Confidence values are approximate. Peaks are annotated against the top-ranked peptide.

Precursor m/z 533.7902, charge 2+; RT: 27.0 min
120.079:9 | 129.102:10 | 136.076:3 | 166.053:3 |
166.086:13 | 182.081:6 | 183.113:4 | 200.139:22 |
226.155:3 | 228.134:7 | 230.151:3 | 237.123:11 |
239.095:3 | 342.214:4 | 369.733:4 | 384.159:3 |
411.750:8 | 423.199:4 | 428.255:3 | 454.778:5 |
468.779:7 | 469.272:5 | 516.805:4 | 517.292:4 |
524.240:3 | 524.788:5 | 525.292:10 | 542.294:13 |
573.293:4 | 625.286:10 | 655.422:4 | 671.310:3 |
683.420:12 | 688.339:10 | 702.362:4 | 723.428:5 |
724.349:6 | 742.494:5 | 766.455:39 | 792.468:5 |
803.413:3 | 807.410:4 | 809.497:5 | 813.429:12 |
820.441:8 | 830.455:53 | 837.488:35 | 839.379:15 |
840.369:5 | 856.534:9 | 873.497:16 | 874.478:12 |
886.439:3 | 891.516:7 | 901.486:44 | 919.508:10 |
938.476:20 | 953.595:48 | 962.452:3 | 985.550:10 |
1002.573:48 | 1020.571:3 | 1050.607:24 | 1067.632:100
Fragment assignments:
ion	m/z
y1	166.086
y2	237.123
y3	384.159
y8	938.476
b2	226.155
b6	683.420
b6 2+	342.214
b7	830.455
b8	901.486
y8-CH4SO	874.478
b7-CH4SO	766.455
b7-NH3	813.429
b8-CH4SO	837.488
a6	655.422
a8	873.497
parent-H2O 2+	524.788
int(PRTSLM[Oxidation])	702.362
Imm-F	120.079
Candidate: KPRTSLM[Oxidation]AF (almost certain, 99%)
Mods: oxidation on M7
Formula: C47H79N13O13S
Explained intensity: 38%
Organism: Homo sapiens
Neutral mass: 1065.566 Da
Order not fixed by the main ion series: R3-L6

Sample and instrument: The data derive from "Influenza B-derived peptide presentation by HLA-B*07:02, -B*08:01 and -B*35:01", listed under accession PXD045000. The sample was sourced from Homo sapiens. Enzyme: none (no digestion step). The instrument in this experiment was Q Exactive.